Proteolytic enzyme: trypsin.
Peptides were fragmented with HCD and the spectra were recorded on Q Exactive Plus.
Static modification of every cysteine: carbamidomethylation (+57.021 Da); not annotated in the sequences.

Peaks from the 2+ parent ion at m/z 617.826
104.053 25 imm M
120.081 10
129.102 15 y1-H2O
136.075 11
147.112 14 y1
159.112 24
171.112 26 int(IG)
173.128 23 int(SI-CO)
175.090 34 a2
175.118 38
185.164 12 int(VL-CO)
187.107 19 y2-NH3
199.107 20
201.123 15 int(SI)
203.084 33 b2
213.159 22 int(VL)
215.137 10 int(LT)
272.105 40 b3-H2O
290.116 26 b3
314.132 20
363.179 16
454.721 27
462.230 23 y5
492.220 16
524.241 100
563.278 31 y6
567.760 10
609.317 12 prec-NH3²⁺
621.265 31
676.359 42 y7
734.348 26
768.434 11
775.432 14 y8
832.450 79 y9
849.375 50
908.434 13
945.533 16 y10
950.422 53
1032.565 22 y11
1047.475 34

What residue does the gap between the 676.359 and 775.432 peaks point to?
Difference 99.073, in line with valine (V) (residue mass 99.068).

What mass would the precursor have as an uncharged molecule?
The expression (m/z − 1.00728) × 2 evaluates to 1233.637 Da.

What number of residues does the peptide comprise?
13 amino acid residues.

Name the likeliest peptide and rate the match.
1. MASIGVLTGSNGK | near certain, 99%

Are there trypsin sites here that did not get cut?
The peptide contains none.